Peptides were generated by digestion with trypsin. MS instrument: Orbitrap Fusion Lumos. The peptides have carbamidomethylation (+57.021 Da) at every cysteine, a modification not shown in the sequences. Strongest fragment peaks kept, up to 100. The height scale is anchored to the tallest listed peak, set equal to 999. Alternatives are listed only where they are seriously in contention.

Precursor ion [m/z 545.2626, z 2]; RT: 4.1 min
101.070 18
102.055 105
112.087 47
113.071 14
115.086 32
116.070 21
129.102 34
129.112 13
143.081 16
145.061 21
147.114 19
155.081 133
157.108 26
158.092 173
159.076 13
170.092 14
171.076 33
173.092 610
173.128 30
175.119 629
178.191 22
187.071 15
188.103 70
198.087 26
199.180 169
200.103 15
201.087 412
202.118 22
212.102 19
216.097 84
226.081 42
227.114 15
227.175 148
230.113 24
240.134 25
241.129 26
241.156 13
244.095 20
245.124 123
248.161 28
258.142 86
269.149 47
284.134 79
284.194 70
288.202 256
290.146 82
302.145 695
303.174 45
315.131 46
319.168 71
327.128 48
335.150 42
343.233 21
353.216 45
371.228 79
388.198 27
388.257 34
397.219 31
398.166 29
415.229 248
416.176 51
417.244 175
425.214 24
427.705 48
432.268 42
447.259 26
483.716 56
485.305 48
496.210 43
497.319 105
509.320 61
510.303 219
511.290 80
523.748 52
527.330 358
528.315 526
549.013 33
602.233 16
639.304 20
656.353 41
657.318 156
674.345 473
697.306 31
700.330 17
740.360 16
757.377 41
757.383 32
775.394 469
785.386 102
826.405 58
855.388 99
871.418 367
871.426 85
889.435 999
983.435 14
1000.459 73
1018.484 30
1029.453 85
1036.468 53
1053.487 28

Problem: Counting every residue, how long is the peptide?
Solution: 9 residues long.

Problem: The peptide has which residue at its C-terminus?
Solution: Arginine, written R.

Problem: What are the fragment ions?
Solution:
- y1 +R, 175.119
- y2 +L, 288.202
- y3 +E, 417.244
- y5 +QE, 674.345
- y6 +T, 775.394
- y6++, 388.198
- y7 +N, 889.435
- y8 +E, 1018.484
- b2 +AE, 201.087
- b3 +N, 315.131
- b4 +T, 416.176
- y1-H2O, 157.108
- y1-NH3, 158.092
- y5-NH3, 657.318
- y6-H2O, 757.383
- y7-H2O, 871.426
- y8-H2O, 1000.459
- b4-H2O, 398.166
- a2, 173.092
- int(NT-CO), 188.103
- int(NT-H2O), 198.087
- int(TQ-CO), 202.118
- int(TQ-H2O), 212.102
- int(NT), 216.097
- int(TQ), 230.113
- imm Q, 101.070
- imm E, 102.055
- imm R-NH3, 112.087
- imm R, 129.112

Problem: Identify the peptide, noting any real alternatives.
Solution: AENTQEELR (confidence 0.99)

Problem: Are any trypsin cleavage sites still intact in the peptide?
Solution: No missed cleavages.

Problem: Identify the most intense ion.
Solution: m/z 889.435 is assigned as y7, that is, the last 7 residues (NTQEELR), charge 1+.